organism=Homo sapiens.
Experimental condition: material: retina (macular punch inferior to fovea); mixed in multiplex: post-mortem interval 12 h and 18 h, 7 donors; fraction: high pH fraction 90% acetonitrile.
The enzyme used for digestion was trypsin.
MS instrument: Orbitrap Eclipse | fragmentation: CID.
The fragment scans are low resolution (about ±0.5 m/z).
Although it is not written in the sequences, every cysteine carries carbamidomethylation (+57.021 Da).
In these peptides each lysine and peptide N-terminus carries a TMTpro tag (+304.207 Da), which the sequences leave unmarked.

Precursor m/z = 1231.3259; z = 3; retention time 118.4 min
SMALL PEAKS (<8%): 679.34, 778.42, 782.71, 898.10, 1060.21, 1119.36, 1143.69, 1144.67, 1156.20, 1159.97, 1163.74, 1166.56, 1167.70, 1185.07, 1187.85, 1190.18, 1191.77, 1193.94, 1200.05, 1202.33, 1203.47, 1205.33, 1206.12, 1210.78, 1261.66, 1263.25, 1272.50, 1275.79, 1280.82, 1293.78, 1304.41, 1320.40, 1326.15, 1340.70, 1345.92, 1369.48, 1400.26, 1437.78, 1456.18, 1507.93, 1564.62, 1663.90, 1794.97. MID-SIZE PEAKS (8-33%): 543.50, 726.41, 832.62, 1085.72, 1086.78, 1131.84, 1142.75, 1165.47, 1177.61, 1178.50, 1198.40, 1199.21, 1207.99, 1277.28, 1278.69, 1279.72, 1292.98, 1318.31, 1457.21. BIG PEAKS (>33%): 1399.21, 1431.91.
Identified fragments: 1085.72 y7, 543.50 y7++, 1142.75 y8, 1207.99 y18++, 1165.47 b9, 1278.69 b10, 1275.79 b20++, 1304.41 b21++, 1663.90 y12-NH3, 1261.66 b10-NH3, 1086.78 y7 isotope, 1143.69 y8 isotope, 1166.56 b9 isotope, 1279.72 b10 isotope
Matches: {"FNIGGPTSSIPILCSYFFDEGPPVLLDK": "possible"}
Neutral mass: 3690.956 Da